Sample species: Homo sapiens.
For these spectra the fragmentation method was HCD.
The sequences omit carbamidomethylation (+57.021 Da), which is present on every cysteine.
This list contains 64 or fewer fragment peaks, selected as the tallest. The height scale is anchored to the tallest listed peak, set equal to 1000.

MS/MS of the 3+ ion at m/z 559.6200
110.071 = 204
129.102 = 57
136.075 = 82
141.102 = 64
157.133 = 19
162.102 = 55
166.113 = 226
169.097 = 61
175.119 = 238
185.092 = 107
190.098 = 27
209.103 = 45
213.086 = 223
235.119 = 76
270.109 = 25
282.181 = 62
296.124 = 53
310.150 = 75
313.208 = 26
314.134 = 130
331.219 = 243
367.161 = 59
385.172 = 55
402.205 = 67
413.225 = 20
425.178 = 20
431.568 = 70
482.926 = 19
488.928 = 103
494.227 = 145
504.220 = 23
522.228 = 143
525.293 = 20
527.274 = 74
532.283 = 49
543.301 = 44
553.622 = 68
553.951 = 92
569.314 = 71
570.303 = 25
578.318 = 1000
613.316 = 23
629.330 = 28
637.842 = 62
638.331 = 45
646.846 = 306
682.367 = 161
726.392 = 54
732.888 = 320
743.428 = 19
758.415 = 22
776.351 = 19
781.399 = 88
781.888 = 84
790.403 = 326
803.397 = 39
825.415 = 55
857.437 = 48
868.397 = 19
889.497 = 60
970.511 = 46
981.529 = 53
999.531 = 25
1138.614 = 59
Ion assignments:
175.119: y1 +R
331.219: y2 +R
166.113: y2++
543.301: y4 +PD
578.318: y10++
646.846: y11++ +H
682.367: y12++ +A
732.888: y13++ +T
488.928: y13+++
790.403: y14++ +D
527.274: y14+++
213.086: b2 +PD
314.134: b3 +T
385.172: b4 +A
522.228: b5 +H
803.397: b8 +PAL
402.205: b8++
313.208: y2-H2O
525.293: y4-H2O
726.392: y6-NH3
857.437: y7-NH3
970.511: y8-NH3
1138.614: y10-NH3
569.314: y10-H2O++
637.842: y11-H2O++
638.331: y11-NH3++
781.399: y14-H2O++
781.888: y14-NH3++
296.124: b3-H2O
367.161: b4-H2O
504.220: b5-H2O
185.092: a2
553.622: prec-H2O+++
553.951: prec-NH3+++
141.102: int. PA-CO
169.097: int. PA
209.103: int. AH
235.119: int. HP
282.181: int. PAL
310.150: int. TAH
425.178: int. DTAH
110.071: imm H
Hits:
1) PDTAHPALMLSPDRR | confident
Modifications: none
Monoisotopic mass: 1675.8464 Da
Precursor mass error: -4.9 ppm
Bonds covered: 9 of 14
Source protein: E3 ubiquitin-protein ligase TRIM41 (TRIM41, Q8WV44)
Position in protein: 437-451
Stretches of unproven order: P6-L8, M9-S11, P12-D13